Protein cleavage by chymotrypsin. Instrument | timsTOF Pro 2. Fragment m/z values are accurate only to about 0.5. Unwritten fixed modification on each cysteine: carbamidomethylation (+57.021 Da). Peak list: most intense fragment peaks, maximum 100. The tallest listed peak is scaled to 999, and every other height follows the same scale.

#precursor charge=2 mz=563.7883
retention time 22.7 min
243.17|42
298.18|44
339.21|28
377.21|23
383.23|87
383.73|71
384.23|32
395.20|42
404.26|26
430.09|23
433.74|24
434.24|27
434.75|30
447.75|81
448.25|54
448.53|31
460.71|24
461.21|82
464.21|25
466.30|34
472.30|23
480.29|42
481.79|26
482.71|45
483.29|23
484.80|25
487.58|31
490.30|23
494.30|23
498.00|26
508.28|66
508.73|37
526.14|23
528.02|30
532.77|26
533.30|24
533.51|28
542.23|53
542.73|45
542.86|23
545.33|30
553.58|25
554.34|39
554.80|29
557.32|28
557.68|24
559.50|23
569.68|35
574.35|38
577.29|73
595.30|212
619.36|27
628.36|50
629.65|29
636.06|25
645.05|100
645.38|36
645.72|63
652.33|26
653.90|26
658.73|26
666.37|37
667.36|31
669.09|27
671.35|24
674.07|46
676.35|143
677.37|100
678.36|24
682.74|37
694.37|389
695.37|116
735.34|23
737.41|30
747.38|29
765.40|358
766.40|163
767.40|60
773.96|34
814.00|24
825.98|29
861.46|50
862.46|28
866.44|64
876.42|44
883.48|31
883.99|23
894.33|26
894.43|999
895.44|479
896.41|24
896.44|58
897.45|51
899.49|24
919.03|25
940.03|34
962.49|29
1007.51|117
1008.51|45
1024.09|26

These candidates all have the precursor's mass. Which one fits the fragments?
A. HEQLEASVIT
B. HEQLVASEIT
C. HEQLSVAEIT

The answer is HEQLSVAEIT, option C. Series b and y, matched ions: 7 for A, 10 for B and 12 for C.

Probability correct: 0.99
Ion assignments: 377.21 b3-H2O+, 383.23 b7++, 395.20 b3+, 447.75 b8++, 480.29 a4+, 490.30 b4-H2O+, 508.28 b4+, 577.29 b5-H2O+, 595.30 b5+, 619.36 y6+, 676.35 b6-H2O+, 694.37 b6+, 695.37 b6+ 13C, 747.38 b7-H2O+, 765.40 b7+, 766.40 b7+ 13C, 876.42 b8-H2O+, 894.43 b8+, 895.44 b8+ 13C, 1007.51 b9+, 1008.51 b9+ 13C